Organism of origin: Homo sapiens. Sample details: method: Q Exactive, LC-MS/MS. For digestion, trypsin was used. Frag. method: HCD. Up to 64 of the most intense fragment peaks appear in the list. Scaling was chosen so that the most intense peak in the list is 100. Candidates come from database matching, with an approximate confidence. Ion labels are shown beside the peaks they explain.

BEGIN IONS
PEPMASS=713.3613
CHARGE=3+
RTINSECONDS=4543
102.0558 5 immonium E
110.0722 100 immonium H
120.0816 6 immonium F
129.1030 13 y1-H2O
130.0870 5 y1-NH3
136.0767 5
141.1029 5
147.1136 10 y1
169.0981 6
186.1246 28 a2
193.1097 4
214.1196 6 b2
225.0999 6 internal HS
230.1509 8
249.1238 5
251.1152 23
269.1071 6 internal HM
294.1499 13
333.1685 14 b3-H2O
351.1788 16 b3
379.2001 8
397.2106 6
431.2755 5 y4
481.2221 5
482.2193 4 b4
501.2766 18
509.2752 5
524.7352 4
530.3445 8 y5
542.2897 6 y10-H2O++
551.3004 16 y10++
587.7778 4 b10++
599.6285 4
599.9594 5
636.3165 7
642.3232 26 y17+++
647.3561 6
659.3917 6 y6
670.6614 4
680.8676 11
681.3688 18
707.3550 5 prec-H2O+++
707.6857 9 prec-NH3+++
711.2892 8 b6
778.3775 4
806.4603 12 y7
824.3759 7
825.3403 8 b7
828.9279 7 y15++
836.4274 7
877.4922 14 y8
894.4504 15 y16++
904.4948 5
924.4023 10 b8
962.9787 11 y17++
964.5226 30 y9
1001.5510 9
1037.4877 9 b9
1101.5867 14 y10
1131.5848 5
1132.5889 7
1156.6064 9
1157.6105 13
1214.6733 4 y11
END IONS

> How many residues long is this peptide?
Its length is 19 residues.

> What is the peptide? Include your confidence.
NVHMNDNVLHSAFEVGARK
Confidence in the match: 99%